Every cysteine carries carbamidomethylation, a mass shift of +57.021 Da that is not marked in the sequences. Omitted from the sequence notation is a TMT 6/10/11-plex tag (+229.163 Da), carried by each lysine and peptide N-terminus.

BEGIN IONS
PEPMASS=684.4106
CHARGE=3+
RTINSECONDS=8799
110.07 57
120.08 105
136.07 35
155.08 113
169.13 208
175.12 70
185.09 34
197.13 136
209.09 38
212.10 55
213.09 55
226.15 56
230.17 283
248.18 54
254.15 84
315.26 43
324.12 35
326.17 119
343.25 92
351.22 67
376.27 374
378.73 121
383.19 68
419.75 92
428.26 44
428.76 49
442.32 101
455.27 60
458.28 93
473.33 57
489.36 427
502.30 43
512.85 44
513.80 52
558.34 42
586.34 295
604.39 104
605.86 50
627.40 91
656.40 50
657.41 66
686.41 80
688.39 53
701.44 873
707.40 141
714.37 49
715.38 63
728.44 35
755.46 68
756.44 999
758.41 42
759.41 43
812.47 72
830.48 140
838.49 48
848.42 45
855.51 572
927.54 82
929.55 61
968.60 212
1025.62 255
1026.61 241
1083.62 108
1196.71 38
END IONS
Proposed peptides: {"LDGAVAVLGPVEPDLK": 0.99}
Modified residues: only the fixed ones
Chemical formula: C88[13C]8H161N19[15N]2O27
Calculated monoisotopic mass: 2050.2080 Da
Mass error: +1.0 ppm
Share of listed intensity explained: 75%
Measured neutral mass: 2050.210 Da
Assignments:
| m/z | ion |
|---|---|
| 155.08 | internal GP |
| 169.13 | internal PV-CO |
| 185.09 | internal PD-CO |
| 197.13 | internal PV |
| 213.09 | internal PD |
| 230.17 | whole tag |
| 254.15 | internal GPV |
| 315.26 | a1 |
| 326.17 | internal PVE |
| 343.25 | b1 |
| 351.22 | y4²⁺ |
| 376.27 | y1 |
| 383.19 | internal GPVE |
| 458.28 | b2 |
| 489.36 | y2 |
| 513.80 | y7²⁺ |
| 558.34 | a4 |
| 586.34 | b4 |
| 604.39 | y3 |
| 701.44 | y4 |
| 728.44 | a6 |
| 756.44 | b6 |
| 812.47 | y5-H2O |
| 830.48 | y5 |
| 855.51 | b7 |
| 929.55 | y6 |
| 968.60 | b8 |
| 1025.62 | b9 |
| 1026.61 | y7 |
| 1083.62 | y8 |
| 1196.71 | y9 |
Apparently also in the isolation window: LVMDCVAAMNPDDVLR (3+, m/z 683.34): y1 175.12, b2 442.32, y4 502.30, b4 688.39, y6 714.37, b5 848.42

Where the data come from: The sample was sourced from Felis catus. Recorded for this sample: material: kidney cortex. Peptides were generated by digestion with trypsin. Instrument for these spectra: Orbitrap Fusion Lumos.